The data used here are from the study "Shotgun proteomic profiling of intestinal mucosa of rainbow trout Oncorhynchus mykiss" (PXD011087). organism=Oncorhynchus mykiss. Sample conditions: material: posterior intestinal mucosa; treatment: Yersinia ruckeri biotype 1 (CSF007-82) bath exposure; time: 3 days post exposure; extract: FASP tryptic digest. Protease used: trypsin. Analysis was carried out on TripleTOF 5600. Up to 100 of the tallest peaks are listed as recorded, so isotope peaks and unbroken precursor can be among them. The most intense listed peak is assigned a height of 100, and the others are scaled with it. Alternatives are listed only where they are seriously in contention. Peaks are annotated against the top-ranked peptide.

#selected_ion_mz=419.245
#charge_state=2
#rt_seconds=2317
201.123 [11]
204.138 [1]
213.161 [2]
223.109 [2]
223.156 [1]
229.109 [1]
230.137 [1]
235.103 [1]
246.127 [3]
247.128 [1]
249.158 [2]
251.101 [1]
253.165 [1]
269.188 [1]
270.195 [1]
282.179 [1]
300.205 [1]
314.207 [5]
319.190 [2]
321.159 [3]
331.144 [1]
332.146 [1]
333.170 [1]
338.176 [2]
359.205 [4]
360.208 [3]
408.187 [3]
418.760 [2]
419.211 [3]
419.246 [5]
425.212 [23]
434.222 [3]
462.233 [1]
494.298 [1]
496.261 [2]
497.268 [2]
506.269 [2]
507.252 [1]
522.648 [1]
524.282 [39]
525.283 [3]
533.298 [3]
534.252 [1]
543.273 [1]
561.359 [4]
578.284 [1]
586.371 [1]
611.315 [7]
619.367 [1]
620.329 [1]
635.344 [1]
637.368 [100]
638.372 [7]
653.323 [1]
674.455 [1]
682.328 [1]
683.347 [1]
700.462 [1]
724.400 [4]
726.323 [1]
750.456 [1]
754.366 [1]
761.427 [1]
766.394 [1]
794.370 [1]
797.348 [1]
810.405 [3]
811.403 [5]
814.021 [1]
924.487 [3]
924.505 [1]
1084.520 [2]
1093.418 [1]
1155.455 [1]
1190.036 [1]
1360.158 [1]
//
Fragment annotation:
| m/z | ion |
|---|---|
| 201.123 | b2 |
| 213.161 | internal-IV |
| 223.109 | internal-SY-CO |
| 251.101 | internal-SY |
| 314.207 | b3 |
| 319.190 | y5^2 |
| 321.159 | y2-NH3 |
| 338.176 | y2 |
| 408.187 | y3-NH3 |
| 419.246 | prec^2 |
| 425.212 | y3 |
| 506.269 | y4-H2O |
| 507.252 | y4-NH3 |
| 524.282 | y4 |
| 525.283 | y4 iso1 |
| 619.367 | y5-H2O |
| 620.329 | y5-NH3 |
| 637.368 | y5 |
| 638.372 | y5 iso1 |
| 750.456 | y6 |
Best candidate: SIIVSYR (99%)
Monoisotopic mass: 836.4756 Da
Intensity explained: 72%
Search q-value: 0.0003
Measured neutral mass: 836.475 Da
Order not fixed by the main ion series: Y6-R7